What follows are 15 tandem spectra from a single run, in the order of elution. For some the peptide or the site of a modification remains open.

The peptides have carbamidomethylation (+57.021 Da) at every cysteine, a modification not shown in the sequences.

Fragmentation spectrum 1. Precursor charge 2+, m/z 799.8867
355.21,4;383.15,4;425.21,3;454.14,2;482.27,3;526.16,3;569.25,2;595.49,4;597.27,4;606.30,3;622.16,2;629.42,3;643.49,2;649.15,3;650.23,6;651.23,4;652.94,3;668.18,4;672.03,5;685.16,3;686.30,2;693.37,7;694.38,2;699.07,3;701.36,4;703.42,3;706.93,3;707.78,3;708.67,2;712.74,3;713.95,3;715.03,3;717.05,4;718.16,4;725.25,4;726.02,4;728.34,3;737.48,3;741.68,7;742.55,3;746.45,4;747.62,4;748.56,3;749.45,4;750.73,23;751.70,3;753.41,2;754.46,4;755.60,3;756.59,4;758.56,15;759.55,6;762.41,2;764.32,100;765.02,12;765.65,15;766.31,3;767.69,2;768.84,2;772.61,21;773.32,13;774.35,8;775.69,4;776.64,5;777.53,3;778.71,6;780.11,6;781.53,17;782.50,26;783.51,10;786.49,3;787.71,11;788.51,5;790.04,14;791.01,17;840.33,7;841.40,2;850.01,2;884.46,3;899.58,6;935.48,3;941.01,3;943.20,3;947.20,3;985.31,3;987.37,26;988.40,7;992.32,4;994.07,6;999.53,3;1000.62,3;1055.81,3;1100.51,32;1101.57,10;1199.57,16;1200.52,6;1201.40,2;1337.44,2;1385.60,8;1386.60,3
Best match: VNN[Deamidated]AVLFDQATYDK - 90%; alternatively VN[Deamidated]NAVLFDQATYDK - 5%
The fragments leave the site open.
Peak labels (top candidate): 383.15 b4-NH3, 425.21 y3, 482.27 b5-NH3, 526.16 y4, 597.27 y5, 725.25 y6, 750.73 y13 2+, 791.01 p-H2O 2+, 840.33 y7, 841.40 y7 13C, 987.37 y8, 988.40 y8 13C, 1100.51 y9, 1101.57 y9 13C, 1199.57 y10, 1200.52 y10 13C, 1385.60 y12, 1386.60 y12 13C

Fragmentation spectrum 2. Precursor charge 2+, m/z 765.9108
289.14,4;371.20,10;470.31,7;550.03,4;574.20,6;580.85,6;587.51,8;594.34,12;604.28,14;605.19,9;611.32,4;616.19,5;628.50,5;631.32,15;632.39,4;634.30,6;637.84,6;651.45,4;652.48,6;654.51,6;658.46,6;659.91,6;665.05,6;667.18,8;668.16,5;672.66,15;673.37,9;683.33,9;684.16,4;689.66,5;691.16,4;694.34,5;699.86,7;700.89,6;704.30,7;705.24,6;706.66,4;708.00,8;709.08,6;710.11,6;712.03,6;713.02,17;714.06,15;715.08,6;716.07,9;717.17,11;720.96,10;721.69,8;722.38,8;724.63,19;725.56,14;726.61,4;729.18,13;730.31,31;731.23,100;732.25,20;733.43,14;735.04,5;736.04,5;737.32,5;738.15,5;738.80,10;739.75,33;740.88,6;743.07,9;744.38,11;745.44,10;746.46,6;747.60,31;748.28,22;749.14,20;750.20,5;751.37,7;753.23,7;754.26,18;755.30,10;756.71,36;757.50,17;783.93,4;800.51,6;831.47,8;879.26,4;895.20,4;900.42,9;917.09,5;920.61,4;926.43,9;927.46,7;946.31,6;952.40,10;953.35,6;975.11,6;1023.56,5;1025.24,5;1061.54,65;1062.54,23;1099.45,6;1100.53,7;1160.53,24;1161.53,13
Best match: VSALVN[Deamidated]DTVGTLAGGR - 98%
Peak labels: 289.14 y3, 371.20 b4, 470.31 b5, 574.20 y6, 631.32 y7, 632.39 y7 13C, 683.33 b7-NH3, 684.16 b7-NH3 13C, 730.31 y8, 756.71 p-H2O 2+, 831.47 y9, 900.42 b9, 1061.54 y11, 1062.54 y11 13C, 1160.53 y12, 1161.53 y12 13C

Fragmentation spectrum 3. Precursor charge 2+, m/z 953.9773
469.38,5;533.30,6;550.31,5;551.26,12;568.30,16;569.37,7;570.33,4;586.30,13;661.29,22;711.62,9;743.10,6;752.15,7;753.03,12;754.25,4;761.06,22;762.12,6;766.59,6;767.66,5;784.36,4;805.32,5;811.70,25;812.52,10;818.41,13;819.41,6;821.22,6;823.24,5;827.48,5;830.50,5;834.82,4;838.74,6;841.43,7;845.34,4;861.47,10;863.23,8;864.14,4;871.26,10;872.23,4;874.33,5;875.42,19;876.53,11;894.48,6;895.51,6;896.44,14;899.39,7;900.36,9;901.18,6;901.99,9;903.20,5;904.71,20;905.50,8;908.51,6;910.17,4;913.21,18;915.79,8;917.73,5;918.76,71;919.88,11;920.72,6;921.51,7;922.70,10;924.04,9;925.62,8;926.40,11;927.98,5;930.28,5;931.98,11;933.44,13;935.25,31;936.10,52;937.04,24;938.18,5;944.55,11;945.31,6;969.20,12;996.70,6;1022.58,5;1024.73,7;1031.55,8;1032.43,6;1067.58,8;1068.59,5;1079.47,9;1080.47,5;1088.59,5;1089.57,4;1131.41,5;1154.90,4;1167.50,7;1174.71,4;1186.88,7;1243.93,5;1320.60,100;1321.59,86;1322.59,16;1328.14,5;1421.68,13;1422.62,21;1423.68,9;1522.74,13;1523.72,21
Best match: ANVVTTPGSGFGPGGEGFVR at M+1 - 90%
Peak labels: 568.30 b6-H2O, 586.30 b6, 661.29 y14 2+, 711.62 y15 2+, 753.03 y16-H2O 2+, 818.41 y8, 819.41 y8 13C, 827.48 b9, 875.42 y9, 876.53 y9 13C, 944.55 p-H2O 2+, 1022.58 y10, 1031.55 b11, 1032.43 b11 13C, 1079.47 y11, 1080.47 y11 13C, 1088.59 b12, 1167.50 b13-H2O, 1320.60 y14, 1321.59 y14 13C, 1421.68 y15, 1522.74 y16

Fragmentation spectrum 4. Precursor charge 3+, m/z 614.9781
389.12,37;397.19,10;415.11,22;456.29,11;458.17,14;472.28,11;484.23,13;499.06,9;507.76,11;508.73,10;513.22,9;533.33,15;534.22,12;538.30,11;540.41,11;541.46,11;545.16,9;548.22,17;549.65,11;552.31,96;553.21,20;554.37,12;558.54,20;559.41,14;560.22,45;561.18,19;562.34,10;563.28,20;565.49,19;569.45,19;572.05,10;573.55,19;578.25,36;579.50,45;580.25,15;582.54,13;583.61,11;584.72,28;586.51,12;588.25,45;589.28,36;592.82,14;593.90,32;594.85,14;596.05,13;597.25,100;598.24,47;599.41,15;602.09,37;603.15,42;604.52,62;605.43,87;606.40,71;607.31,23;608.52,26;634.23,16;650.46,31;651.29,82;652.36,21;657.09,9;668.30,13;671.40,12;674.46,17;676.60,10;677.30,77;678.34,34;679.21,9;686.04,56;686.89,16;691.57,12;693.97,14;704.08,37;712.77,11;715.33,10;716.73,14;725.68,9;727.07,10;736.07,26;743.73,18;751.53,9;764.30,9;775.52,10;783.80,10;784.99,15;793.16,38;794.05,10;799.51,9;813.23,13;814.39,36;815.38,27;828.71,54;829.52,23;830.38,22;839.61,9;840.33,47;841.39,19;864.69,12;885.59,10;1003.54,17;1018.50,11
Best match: unknown

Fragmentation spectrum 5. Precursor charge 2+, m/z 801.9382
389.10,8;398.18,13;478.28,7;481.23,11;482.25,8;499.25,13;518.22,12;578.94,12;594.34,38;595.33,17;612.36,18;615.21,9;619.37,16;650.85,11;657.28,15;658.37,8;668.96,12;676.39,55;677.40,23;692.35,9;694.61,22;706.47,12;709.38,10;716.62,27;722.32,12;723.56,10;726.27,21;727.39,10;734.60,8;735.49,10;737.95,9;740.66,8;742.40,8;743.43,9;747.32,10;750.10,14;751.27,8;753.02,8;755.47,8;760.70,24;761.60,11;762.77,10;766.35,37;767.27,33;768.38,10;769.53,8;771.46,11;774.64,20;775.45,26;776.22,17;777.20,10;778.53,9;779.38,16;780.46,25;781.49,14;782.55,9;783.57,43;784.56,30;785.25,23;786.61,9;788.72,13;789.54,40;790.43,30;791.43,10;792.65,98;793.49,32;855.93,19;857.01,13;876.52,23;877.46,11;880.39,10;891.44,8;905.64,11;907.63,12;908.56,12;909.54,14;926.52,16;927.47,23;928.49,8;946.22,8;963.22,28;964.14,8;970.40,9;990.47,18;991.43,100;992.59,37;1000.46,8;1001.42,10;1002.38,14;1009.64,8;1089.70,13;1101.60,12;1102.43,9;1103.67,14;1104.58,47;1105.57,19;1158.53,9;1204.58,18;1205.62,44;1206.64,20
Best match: AVNITIN[Deamidated]SIGTELTR - 98%
Peak labels: 389.10 y3, 398.18 b4, 481.23 b5-H2O, 499.25 b5, 518.22 y4, 594.34 b6-H2O, 612.36 b6, 619.37 y5, 676.39 y6, 677.40 y6 13C, 709.38 b7-H2O, 766.35 y14 2+, 771.46 y7-H2O, 789.54 y7, 792.65 p-H2O 2+, 876.52 y8, 877.46 y8 13C, 909.54 b9-H2O, 927.47 b9, 928.49 b9 13C, 991.43 y9, 992.59 y9 13C, 1104.58 y10, 1105.57 y10 13C, 1205.62 y11, 1206.64 y11 13C

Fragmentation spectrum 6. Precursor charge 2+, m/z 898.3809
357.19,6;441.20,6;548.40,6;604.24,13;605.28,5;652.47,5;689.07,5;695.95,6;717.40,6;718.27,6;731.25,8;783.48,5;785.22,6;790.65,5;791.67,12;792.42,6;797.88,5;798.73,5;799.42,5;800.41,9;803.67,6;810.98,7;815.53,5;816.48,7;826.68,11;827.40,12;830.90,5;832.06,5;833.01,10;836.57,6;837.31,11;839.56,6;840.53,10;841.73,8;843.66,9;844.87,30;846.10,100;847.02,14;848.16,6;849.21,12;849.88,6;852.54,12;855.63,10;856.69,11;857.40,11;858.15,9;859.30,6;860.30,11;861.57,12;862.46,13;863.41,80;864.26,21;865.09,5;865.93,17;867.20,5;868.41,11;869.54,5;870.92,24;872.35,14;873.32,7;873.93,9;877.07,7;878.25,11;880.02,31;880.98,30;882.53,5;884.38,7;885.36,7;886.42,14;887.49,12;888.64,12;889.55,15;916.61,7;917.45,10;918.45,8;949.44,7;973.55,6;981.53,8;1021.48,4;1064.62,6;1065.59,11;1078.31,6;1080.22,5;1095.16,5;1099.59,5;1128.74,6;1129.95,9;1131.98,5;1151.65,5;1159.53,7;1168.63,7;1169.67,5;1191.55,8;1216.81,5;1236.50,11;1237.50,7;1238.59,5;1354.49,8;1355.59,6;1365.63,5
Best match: ANDEEGDFAELYM[Oxidation]FK at M+1 - 99%
Peak labels: 441.20 y3, 604.24 y4, 605.28 y4 13C, 717.40 y5, 731.25 b7, 846.10 y6, 847.02 y6 13C, 860.30 b8-H2O, 862.46 y14 2+, 878.25 b8, 888.64 p-H2O 2+, 917.45 y7, 949.44 b9, 1078.31 b10, 1191.55 b11, 1236.50 y10, 1237.50 y10 13C, 1354.49 b12, 1355.59 b12 13C, 1365.63 y11

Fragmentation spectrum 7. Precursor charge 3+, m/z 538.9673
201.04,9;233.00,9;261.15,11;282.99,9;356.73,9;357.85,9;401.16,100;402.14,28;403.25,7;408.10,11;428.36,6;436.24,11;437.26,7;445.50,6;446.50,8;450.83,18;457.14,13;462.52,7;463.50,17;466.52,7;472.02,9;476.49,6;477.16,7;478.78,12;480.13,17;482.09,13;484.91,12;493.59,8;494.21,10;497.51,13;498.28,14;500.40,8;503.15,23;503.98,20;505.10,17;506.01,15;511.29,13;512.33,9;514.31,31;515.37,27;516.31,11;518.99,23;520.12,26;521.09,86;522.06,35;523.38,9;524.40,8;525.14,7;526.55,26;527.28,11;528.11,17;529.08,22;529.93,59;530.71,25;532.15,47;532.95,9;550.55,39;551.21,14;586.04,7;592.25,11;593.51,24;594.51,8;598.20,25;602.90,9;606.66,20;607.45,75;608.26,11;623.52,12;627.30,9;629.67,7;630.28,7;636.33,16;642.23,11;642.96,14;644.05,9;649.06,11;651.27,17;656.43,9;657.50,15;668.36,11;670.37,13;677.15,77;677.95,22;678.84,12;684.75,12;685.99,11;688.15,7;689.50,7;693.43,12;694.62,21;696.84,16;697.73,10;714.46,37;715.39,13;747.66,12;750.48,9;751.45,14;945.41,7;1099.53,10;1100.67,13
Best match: IFGSHFPLSLLPER at M+2 - 99%
Peak labels: 261.15 b2, 401.16 y3, 402.14 y3 13C, 493.59 b9 2+, 514.31 y4, 532.15 p-H2O 3+, 550.55 b10 2+, 627.30 y5, 677.15 y12 2+, 689.50 b6, 714.46 y6, 715.39 y6 13C, 750.48 y13 2+, 1099.53 b10

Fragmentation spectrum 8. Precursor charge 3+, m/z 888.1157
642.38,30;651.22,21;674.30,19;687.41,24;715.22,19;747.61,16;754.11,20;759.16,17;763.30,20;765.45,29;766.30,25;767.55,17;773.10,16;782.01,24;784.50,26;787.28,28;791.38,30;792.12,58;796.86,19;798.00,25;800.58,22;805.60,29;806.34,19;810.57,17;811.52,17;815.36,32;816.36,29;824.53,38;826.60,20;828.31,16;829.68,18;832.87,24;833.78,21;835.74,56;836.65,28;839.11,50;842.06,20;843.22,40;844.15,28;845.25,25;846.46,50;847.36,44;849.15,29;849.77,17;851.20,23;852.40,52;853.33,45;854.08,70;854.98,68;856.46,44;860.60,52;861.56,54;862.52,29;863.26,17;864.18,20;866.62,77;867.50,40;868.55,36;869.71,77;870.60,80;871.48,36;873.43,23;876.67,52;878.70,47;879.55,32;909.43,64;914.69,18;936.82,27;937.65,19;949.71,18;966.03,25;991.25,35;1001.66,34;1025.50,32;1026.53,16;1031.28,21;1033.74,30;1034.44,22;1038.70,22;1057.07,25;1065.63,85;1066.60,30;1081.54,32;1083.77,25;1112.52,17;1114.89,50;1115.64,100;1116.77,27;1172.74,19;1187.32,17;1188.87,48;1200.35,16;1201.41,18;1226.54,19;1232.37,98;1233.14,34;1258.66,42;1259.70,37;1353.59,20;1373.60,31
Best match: TPSFVEQLIETESGLGEVM[Oxidation]KPPEK at M+1 - 55%; alternatively something unlisted - 45%
Peak labels: 909.43 b17 2+, 1065.63 y19 2+, 1188.87 y21 2+, 1232.37 y22 2+

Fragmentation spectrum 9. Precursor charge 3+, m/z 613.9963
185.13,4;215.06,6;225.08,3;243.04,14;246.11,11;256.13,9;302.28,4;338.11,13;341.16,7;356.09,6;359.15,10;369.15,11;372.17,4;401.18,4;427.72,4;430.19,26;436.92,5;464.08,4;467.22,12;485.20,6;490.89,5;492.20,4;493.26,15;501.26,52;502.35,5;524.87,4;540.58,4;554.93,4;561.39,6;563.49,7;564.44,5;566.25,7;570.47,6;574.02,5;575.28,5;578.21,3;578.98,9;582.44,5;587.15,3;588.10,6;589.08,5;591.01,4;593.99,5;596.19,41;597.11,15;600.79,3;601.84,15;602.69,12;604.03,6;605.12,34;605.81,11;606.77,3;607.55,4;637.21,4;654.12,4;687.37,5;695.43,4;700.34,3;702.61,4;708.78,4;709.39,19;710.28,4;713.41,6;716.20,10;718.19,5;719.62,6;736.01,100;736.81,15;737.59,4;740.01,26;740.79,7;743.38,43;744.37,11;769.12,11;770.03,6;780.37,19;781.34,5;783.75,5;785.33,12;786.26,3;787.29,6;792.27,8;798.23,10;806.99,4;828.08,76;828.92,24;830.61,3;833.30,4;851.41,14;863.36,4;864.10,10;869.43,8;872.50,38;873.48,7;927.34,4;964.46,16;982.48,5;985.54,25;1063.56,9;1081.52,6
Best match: IAALPVFCWALDHVAR at M+1 - 99%
Peak labels: 185.13 b2, 246.11 y2, 256.13 b3, 369.15 b4, 687.37 y11 2+, 736.01 y12 2+, 792.27 y13 2+, 828.08 y14 2+, 872.50 b8, 873.48 b8 13C

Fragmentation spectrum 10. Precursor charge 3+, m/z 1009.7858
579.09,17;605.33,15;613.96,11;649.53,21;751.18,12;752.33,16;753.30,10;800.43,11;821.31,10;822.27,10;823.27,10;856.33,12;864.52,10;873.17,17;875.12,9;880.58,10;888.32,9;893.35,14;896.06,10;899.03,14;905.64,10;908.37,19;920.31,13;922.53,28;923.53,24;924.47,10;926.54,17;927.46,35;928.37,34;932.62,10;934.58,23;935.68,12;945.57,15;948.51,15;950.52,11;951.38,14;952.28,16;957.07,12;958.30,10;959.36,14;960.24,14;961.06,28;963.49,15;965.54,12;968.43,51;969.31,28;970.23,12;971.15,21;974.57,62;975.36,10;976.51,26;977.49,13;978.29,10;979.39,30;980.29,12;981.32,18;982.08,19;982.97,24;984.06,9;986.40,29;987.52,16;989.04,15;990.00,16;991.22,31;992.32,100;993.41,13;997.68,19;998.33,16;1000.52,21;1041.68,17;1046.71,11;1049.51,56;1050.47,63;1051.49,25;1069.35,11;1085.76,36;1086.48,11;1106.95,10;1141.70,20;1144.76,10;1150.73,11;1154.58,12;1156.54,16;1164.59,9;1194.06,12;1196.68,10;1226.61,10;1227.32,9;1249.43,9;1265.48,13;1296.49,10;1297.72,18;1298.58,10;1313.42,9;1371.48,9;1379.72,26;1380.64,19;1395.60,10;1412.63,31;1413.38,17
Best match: FPDQPAAGAASAAAADPFASAAAAAEDDDLYS at M+2 - 85%; alternatively something unlisted - 15%
Peak labels: 856.33 y7, 864.52 b19 2+, 926.54 b10, 927.46 y8, 998.33 y9, 1050.47 b24 2+, 1069.35 y10, 1085.76 b25 2+, 1226.61 b14, 1297.72 b15, 1412.63 b16

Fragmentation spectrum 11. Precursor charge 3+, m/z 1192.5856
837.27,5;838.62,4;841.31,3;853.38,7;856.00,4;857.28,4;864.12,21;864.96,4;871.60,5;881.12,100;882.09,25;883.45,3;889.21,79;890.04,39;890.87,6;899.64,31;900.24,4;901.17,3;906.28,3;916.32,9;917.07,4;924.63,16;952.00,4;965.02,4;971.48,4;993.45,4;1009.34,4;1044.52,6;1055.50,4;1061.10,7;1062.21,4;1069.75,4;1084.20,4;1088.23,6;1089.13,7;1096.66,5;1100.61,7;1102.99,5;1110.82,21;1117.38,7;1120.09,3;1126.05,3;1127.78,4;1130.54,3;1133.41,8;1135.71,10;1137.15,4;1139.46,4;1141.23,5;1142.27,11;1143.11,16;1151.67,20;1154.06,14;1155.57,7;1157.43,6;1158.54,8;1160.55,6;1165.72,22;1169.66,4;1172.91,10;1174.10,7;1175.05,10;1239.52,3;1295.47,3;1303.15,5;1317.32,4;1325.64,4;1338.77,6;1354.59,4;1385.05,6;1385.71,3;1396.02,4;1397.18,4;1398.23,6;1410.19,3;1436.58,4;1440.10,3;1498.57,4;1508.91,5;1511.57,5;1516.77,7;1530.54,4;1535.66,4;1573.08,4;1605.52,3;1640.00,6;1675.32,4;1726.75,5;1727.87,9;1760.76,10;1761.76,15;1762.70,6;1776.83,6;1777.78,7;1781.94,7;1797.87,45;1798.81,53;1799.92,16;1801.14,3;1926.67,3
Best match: AASAIEPFALEQLEANAAPPEVSELTSADVM[Oxidation]EEK at M+2 - 60%; alternatively something unlisted - 40%
Peak labels: 837.27 y7, 864.12 b17 2+, 889.21 y16 2+, 899.64 b18 2+, 924.63 y17 2+ or y8, 971.48 b10, 1100.61 b11, 1110.82 b22 2+, 1154.06 b23 2+, 1354.59 y12, 1726.75 b17, 1776.83 y16, 1777.78 y16 13C, 1797.87 b18, 1798.81 b18 13C

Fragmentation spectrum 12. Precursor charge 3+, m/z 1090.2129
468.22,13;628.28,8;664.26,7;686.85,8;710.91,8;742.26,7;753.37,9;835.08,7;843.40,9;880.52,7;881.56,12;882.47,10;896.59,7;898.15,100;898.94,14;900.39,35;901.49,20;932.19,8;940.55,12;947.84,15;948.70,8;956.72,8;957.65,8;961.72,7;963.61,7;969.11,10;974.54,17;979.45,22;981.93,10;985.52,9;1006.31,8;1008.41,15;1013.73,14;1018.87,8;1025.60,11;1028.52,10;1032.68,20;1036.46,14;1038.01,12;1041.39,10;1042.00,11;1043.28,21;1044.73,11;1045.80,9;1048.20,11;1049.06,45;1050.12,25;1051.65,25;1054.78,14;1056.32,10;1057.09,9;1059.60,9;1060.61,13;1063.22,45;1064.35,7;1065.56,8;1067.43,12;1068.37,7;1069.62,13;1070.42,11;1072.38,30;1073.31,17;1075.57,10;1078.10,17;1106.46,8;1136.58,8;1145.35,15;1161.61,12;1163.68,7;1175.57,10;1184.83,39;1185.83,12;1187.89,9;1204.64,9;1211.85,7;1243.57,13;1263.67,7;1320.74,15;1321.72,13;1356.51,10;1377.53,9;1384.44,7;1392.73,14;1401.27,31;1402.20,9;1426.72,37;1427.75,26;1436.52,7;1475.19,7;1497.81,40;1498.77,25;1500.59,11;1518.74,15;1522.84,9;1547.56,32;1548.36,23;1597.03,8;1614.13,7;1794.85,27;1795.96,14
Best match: ERPIGDLVVGLQQLGADADCFLGTNCPPVR at M+1 - 99%
Peak labels: 468.22 y4, 628.28 y5, 742.26 y6, 843.40 y7, 880.52 b8, 881.56 b17 2+, 900.39 y8, 901.49 y8 13C, 932.19 y17 2+, 961.72 b9-H2O, 974.54 b19 2+, 979.45 b9, 1013.73 y9, 1036.46 b10, 1054.78 b20 2+, 1145.35 y21 2+, 1184.83 b22 2+, 1263.67 b24 2+, 1320.74 y11 or b25 2+, 1497.81 b28 2+, 1518.74 b14, 1547.56 b29 2+

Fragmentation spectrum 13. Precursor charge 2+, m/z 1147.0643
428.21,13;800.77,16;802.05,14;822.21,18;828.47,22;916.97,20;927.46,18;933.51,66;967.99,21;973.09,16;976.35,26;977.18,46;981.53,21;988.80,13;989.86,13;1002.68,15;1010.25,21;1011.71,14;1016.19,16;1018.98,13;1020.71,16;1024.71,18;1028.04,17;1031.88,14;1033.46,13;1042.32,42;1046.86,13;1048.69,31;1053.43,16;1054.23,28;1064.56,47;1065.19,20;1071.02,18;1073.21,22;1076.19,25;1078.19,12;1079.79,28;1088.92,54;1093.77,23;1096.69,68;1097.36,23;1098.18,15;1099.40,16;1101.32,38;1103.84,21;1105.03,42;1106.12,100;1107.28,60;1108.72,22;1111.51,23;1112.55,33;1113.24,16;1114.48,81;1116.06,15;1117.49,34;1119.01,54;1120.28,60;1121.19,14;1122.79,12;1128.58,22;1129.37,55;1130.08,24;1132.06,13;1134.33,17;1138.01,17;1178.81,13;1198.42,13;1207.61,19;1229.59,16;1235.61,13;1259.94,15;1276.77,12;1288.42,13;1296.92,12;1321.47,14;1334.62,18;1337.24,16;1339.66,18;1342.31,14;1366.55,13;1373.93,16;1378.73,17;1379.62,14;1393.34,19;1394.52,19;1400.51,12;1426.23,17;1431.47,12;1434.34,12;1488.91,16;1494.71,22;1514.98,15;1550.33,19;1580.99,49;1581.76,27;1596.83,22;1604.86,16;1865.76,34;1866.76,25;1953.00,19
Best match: none found

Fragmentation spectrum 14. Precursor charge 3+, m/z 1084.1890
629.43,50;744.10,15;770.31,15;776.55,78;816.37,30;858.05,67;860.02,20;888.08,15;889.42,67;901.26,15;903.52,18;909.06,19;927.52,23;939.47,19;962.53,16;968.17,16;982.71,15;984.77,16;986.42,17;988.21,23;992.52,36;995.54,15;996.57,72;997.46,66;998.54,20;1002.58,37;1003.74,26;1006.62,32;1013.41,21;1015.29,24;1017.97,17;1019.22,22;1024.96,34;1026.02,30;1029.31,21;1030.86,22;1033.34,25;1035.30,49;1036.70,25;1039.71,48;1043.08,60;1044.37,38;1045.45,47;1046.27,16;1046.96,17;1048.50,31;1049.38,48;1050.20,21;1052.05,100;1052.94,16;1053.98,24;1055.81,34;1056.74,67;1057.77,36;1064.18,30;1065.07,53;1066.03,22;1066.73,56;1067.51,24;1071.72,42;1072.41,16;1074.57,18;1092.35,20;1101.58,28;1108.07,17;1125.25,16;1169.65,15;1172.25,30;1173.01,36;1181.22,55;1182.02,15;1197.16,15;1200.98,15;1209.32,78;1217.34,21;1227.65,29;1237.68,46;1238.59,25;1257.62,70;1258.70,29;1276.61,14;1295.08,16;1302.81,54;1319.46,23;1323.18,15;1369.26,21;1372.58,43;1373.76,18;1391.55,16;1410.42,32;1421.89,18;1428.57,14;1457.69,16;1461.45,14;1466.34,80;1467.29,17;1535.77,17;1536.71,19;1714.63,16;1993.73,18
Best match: FDLRPGASSNDDYLYYDPASIIICAIGSR at M+1 - 90%
Peak labels: 629.43 b5 or y12 2+, 776.55 b14 2+, 858.05 b15 2+, 889.42 y8, 939.47 b16 2+, 988.21 y17 2+ or b17-H2O 2+, 996.57 y27 3+ or b17 2+, 1002.58 y9, 1003.74 y9 13C, 1181.22 b21 2+, 1237.68 b22 2+, 1257.62 y12, 1258.70 y12 13C, 1372.58 y13, 1373.76 y13 13C, 1466.34 b26 2+, 1535.77 y14, 1536.71 y14 13C, 1714.63 b15

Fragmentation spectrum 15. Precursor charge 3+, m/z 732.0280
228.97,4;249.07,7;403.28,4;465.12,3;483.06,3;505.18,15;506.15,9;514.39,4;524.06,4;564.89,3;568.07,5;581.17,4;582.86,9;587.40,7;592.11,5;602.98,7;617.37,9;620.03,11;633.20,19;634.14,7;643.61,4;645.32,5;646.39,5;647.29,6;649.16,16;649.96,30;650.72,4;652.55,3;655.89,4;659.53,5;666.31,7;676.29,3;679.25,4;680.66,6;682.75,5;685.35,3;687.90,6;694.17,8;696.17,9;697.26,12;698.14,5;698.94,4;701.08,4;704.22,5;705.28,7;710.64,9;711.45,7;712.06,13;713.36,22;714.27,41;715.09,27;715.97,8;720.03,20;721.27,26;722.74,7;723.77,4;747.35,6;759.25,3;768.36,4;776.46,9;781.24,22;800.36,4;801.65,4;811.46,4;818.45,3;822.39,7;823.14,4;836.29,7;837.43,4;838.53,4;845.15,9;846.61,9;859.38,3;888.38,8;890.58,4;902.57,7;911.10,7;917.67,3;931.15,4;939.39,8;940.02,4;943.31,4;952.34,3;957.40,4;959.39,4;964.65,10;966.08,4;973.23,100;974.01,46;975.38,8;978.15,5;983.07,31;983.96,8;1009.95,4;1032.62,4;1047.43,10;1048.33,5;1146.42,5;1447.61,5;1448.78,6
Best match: DLSGEGVFEIVSDVLQSQDR at M+1 - 98%
Peak labels: 228.97 b2, 505.18 y4, 617.37 b12 2+, 633.20 y5, 634.14 y5 13C, 768.36 y13 2+, 781.24 b15 2+, 845.15 b16 2+, 846.61 y15 2+, 888.38 b17 2+, 939.39 y17 2+, 983.07 y18 2+, 1009.95 b19 2+, 1047.43 y9 or b10, 1447.61 b14

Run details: For digestion, trypsin was used. Fragmentation: CID. The fragment scans are low resolution (about ±0.5 m/z).